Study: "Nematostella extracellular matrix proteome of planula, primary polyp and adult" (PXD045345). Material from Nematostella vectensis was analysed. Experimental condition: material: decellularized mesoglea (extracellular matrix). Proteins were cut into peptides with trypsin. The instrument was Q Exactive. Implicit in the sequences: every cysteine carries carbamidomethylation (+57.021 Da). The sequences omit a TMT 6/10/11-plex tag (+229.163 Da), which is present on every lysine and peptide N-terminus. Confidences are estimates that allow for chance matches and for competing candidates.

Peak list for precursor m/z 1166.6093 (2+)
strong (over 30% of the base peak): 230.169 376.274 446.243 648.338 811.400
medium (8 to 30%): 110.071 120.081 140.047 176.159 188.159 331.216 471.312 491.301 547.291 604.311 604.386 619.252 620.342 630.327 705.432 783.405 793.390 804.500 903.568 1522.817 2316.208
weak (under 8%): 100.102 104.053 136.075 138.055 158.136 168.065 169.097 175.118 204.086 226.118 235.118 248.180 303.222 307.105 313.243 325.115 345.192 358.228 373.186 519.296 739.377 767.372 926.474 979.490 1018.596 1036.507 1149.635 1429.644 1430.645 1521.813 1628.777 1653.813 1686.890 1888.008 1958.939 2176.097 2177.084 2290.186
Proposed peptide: TDTTYPAGFMDVVTIDK 0.99
Formula: C99[13C]8H168N20[15N]2O33S
Monoisotopic mass: 2331.2074 Da
Matched intensity: 71%
Cleavages seen: 15 of 16
Protein match: 40S ribosomal protein S4 (NEMVEDRAFT_v1g173646, A7SRV8)
Neutral mass: 2331.204 Da
Peak identities: 104.053 imm(M), 120.081 imm(F), 136.075 imm(Y), 169.097 internal PA, 226.118 internal PAG, 230.169 intact tag, 303.222 a1, 331.216 b1, 373.186 internal PAGF, 376.274 y1, 446.243 b2, 491.301 y2, 519.296 a3, 547.291 b3, 604.386 y3, 619.252 internal PAGFMD, 620.342 a4, 630.327 b4-H2O, 648.338 b4, 705.432 y4, 783.405 a5, 793.390 b5-H2O, 804.500 y5, 811.400 b5, 903.568 y6, 979.490 b7, 1018.596 y7, 1036.507 b8, 1149.635 y8, 1429.644 b11, 1521.813 y12